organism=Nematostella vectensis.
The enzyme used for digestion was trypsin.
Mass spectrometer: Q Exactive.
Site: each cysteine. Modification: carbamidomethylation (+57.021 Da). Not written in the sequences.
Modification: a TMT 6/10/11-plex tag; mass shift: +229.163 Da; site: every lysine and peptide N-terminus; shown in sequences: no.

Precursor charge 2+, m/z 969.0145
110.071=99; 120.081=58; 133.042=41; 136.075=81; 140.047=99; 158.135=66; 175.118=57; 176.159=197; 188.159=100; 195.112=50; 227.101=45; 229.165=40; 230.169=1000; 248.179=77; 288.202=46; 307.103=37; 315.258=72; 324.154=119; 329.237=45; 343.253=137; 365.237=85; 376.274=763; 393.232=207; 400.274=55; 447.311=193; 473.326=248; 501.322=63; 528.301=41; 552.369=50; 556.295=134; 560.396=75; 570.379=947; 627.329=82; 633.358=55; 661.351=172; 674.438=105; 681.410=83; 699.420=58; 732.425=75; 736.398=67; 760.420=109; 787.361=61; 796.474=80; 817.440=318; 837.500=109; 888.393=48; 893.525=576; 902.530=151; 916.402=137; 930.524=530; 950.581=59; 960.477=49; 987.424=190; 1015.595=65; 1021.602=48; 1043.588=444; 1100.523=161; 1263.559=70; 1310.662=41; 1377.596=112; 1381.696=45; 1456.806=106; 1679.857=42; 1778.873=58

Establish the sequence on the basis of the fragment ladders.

The 2+ precursor ion, m/z 969.0145, has neutral mass 1936.014 Da.

y series, C-terminal end first, starting from the mass of water plus a proton (19.018):
y1 376.274: +357.256 = K(+229.16)
y2 447.311: +71.037 = A
y3 560.396: +113.085 = L/I
y4 674.438: +114.042 = N
y5 837.500: +163.062 = Y
y6 950.581: +113.081 = L/I
From the last y ion up to MH+: 986.44 = residues left unassigned

We read the b series from the N-terminus, starting from a proton (1.007):
b1 393.232: +392.225 = Y with the terminal +229.16
b2 556.295: +163.063 = Y
b3 627.329: +71.034 = A
b4 787.361: +160.032 = C(+57.02)
b5 916.402: +129.041 = E
b7 1100.523: +184.121 = a gap (could be A + L/I, in either order)

Across the two ladders, b 916.402 to the complement of y 950.581: 71.05 = A

YYACEALYNIAK matches; calculated mass 1936.017 Da. The mass differences alone cannot distinguish L from I.

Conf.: 99%
Annotated peaks: C(cam) immonium = 133.042; Y immonium = 136.075; tag ion = 230.169; a1 = 365.237; y1 = 376.274; b1 = 393.232; y2 = 447.311; a2 = 528.301; b2 = 556.295; y3 = 560.396; b3 = 627.329; y4 = 674.438; b4 = 787.361; y5 = 837.500; b5 = 916.402; y6 = 950.581; b7 = 1100.523